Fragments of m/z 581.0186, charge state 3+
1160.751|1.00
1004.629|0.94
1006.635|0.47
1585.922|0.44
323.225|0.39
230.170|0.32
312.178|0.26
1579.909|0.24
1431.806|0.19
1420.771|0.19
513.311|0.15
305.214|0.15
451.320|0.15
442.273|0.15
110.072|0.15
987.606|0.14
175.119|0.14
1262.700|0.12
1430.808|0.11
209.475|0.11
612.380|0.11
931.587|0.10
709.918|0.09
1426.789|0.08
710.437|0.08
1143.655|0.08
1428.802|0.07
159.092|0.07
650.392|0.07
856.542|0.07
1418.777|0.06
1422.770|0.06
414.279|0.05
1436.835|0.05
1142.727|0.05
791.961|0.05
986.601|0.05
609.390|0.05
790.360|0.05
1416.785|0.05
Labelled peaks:
  451.320 y_1
  650.392 y_9(2+)
  442.273 b_1
  513.311 b_2
  414.279 a_1
  110.072 imm H
  305.214 intact tag
Candidates, best first:
1. [+304.2071]-HAGSLINHRK[+304.2071] - fairly confident
Modified residues: a TMTpro tag on the N-terminus and a TMTpro tag on K10
Molecular formula: C64[13C]14H131N21[15N]4O19
Calculated mass: 1740.0404 Da
Share of listed intensity explained: 12%
Organism: Homo sapiens
Observed mass: 1740.034 Da
Order taken from the database: G3-R9

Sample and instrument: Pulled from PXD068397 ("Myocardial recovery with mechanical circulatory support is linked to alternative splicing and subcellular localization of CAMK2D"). Species: Homo sapiens. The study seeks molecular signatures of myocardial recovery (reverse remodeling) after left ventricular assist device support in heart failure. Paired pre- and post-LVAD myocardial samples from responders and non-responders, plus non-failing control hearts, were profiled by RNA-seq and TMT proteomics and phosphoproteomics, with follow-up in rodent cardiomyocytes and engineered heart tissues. Peptides were produced with trypsin as the protease. For these measurements the instrument was Q Exactive HF-X. These are deconvoluted peaks, so an ion of higher charge, the precursor included, can appear at its 1+ m/z.